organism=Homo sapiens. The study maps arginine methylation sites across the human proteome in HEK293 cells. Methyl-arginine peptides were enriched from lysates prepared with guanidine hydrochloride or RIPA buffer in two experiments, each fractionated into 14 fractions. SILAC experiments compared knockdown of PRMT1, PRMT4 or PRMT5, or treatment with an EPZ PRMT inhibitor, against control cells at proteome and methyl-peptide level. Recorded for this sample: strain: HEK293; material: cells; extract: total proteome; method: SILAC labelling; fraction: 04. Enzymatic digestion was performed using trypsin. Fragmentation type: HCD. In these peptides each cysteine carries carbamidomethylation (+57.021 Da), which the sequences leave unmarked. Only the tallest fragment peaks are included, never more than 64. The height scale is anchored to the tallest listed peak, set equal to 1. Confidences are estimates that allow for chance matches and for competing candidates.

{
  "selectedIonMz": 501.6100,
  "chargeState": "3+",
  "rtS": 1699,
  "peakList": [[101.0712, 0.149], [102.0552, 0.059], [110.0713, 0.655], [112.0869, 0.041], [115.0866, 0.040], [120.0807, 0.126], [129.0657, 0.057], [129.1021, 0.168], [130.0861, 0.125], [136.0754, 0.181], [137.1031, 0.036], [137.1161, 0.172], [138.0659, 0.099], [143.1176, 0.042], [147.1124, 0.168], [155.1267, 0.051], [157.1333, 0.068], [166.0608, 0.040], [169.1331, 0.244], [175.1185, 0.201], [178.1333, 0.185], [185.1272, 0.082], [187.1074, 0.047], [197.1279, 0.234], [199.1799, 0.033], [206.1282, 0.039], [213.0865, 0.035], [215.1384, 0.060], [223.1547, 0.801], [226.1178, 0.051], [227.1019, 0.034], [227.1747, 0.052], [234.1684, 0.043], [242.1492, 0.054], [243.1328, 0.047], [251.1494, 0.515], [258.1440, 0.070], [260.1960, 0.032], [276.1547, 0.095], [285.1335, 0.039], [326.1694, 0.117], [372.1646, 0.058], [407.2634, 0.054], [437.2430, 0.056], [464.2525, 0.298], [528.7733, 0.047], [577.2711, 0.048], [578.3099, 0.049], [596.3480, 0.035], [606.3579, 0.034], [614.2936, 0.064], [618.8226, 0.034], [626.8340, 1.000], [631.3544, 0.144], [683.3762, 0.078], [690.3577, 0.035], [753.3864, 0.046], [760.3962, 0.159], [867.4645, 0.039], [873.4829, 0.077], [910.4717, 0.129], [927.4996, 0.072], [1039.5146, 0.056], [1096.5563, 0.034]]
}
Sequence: HLPVEPEELQRR (90%)
Formula: C65H107N21O20; Monoisotopic mass: 1501.8001 Da; Precursor error: +5.3 ppm; Intensity explained: 62%; Bond coverage: 6 of 11
Peak assignments: imm. Q at 101.0712, imm. E at 102.0552, imm. H at 110.0713, imm. R-NH3 at 112.0869, internal-PV-CO at 169.1331, y1 at 175.1185, internal-PV at 197.1279, internal-EL-CO at 215.1384, a2 at 223.1547, internal-EP at 227.1019, internal-LQ at 242.1492, internal-EL at 243.1328, b2 at 251.1494, internal-PVE at 326.1694, y7 2+ at 464.2525, y8 2+ at 528.7733, y9 2+ at 578.3099, y10 2+ at 626.8340, y11 2+ at 683.3762, internal-PEELQR at 753.3864, y7-NH3 at 910.4717, y7 at 927.4996, y8-NH3 at 1039.5146